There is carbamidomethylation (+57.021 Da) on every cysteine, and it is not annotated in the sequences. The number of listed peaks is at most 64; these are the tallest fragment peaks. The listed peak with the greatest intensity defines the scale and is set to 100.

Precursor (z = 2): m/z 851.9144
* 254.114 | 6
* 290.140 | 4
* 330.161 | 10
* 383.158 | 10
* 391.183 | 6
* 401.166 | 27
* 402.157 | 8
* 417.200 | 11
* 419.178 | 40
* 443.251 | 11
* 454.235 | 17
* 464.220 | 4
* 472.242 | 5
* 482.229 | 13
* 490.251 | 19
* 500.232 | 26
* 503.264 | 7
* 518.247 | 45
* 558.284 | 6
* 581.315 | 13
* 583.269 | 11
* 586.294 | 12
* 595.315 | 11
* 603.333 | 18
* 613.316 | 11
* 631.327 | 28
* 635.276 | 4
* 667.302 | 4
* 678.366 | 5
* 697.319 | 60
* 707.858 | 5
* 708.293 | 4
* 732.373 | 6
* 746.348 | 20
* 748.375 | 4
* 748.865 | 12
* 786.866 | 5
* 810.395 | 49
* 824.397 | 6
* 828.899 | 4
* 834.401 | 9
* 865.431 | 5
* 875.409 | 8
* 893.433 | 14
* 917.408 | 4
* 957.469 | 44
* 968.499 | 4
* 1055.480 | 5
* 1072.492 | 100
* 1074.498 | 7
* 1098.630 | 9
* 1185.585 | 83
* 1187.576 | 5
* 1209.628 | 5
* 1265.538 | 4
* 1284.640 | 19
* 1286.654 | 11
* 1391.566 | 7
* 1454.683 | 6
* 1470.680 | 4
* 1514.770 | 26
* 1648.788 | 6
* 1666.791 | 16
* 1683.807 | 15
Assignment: TSTEVLDFLNEYGSK (almost certain)
Modifications: none
Monoisotopic mass: 1701.8097 Da
Mass error: +2.6 ppm
Share of listed intensity explained: 70%
Backbone bonds with an ion: 9 of 14
Protein match: 3-hydroxyacyl-CoA dehydrogenase (SAMN05444388_102309, A0A1M5IZE1)
Observed mass: 1701.814 Da
Order not fixed by the main ion series: T1-T3, Y12-K15
Peak labels: 454.24 y4 | 583.27 y5 +E | 697.32 y6 +N | 810.40 y7 +L | 957.47 y8 +F | 1072.49 y9 +D | 1185.59 y10 +L | 1284.64 y11 +V | 290.14 b3 +TST | 419.18 b4 +E | 518.25 b5 +V | 631.33 b6 +L | 746.35 b7 +D | 893.43 b8 +F | 1055.48 y9-17 | 748.87 y13-18^2 | 401.17 b4-18 | 500.23 b5-18 | 613.32 b6-18 | 875.41 b8-18 | 391.18 a4 | 490.25 a5 | 603.33 a6 | 865.43 a8 | 417.20 STEV internal | 443.25 TEVL internal

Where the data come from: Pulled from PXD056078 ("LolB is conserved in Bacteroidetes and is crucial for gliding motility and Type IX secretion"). The analysed material came from Flavobacterium johnsoniae. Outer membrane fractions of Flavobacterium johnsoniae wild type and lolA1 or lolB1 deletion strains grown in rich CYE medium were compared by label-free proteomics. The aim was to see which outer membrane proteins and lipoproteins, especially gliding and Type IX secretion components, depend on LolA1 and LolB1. Digestion protease: trypsin. Measurements were performed with timsTOF Pro as the instrument.